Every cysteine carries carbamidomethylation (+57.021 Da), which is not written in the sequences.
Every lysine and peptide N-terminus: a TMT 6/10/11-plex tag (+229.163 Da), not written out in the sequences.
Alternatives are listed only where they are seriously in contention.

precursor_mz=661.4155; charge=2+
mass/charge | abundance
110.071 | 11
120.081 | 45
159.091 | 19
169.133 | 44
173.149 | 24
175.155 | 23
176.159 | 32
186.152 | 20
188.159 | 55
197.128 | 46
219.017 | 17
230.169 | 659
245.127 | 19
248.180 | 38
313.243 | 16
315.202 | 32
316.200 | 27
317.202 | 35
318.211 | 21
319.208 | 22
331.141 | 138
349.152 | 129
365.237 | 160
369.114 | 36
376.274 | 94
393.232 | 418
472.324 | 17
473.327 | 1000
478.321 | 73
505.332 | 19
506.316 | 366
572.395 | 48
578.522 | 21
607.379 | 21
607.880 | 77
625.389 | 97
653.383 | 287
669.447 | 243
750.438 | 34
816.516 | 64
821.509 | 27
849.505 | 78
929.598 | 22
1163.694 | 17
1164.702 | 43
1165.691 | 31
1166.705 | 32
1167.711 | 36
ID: YLFPVPK (very strong)
Modified residues: only the fixed ones | Mass error: -3.5 ppm | Bond coverage: 6 of 6 | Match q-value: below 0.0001 | Source protein: U3 small nucleolar ribonucleoprotein protein IMP4 (Imp4, Q8VHZ7) | Residues: 205-211 | Species: Mus musculus | Observed mass: 1320.816 Da | Order not shown by the fragments: none
Ions assigned:
473.327	y2
230.169	cleaved tag
393.232	b1
506.316	b2
653.383	b3
669.447	y4
365.237	a1
625.389	a3
376.274	y1
849.505	b5
478.321	a2
816.516	y5
572.395	y3
197.128	PV internal
120.081	immonium F
169.133	PV-CO internal
750.438	b4
821.509	a5
929.598	y6
245.127	FP internal

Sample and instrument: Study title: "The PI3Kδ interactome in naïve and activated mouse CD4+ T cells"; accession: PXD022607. Sampled organism(s): Mus musculus. Conditions of this sample: material: CD4+ T cell blasts; extract: streptavidin affinity purification; mixed: p110δ-AviTag vs control pull-down, unstimulated vs TCR-stimulated. The proteins underwent trypsin digestion. The measurements used Q Exactive Plus as the mass spectrometer and HCD for fragmentation.